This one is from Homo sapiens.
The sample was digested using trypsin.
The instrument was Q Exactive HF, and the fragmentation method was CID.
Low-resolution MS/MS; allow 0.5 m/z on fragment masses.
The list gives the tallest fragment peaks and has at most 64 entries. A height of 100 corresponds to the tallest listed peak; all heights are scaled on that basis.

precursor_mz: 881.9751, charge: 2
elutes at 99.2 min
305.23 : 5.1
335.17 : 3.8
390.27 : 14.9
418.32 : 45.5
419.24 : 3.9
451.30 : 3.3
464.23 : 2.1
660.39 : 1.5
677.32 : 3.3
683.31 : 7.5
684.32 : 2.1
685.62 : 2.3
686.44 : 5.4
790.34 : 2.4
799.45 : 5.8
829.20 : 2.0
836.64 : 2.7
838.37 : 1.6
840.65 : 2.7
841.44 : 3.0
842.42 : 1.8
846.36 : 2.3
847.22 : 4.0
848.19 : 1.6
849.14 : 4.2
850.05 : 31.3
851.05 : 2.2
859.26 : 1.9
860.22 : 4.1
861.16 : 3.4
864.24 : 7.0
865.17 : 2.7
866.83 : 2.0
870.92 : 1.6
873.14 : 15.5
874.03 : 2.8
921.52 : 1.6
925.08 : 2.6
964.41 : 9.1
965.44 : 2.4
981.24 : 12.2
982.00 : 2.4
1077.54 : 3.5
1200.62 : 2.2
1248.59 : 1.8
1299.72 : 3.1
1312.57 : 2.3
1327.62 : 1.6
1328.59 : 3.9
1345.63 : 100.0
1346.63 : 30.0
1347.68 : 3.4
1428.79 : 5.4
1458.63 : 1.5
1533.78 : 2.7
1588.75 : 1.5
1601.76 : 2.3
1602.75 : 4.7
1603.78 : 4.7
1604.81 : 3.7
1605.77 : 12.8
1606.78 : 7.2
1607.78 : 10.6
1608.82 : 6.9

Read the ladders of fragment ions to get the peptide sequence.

The precursor ion (m/z 881.9751, charge 2+) has a neutral mass of 1761.936 Da.

y series, read from the C-terminus, beginning at water plus a proton (19.018):
y2 335.17: +316.15 = possibly C(+57.02) + R (order not shown)
y3 464.23: +129.06 = E
y5 677.32: +213.09 = possibly G + R, or N + V (order not shown)
y6 790.34: +113.02 = L/I
y8 964.41: +174.07 = tentatively S + S
y9 1077.54: +113.13 = L/I
y11 1248.59: +171.05 = possibly G + N (order not shown)
y12 1345.63: +97.04 = P
Step from the last y ion to MH+: 417.31 = L/I with the terminal +304.21

Starting from a proton (1.007), the b series reads from the N-terminus:
b1 418.32: +417.31 = L/I with the terminal +304.21
b? 686.44: +268.12 = possibly H + M (order not shown)
b? 799.45: +113.01 = L/I
b? 1200.62: +401.17 = an open gap
b? 1299.72: +99.10 = V
b? 1428.79: +129.07 = E
b? 1588.75: +159.96 = C(+57.02)
Last b ion to whole peptide (MH+, less water): 156.18 = R

From b 1200.62, y 677.32 and the neutral mass: 113.99 = N

These steps get as far as (tmtpro)-LP<gap 171.05>L<gap 174.07>LNVEC(cam)R, leaving the gaps open. I and L are not distinguished.

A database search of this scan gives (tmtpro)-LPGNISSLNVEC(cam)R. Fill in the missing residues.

GN accounts for the 171.05 gap (calc. 171.064).
SS accounts for the 174.07 gap (calc. 174.064).
Its calculated mass is 1761.937 Da, and the precursor gives 1761.936.

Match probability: 0.99
Fragment annotation:
y2	335.17
y3	464.23
y5	677.32
y6	790.34
y8	964.41
y9	1077.54
y11	1248.59
y12	1345.63
b1	418.32
b4	686.44
b5	799.45
b9	1200.62
b10	1299.72
b11	1428.79
b12	1588.75
y12-H2O	1327.62
y12-NH3	1328.59
a1	390.27
precursor-H2O(2+)	873.14
b1 M+1	419.24
y8 M+1	965.44
y12 M+1	1346.63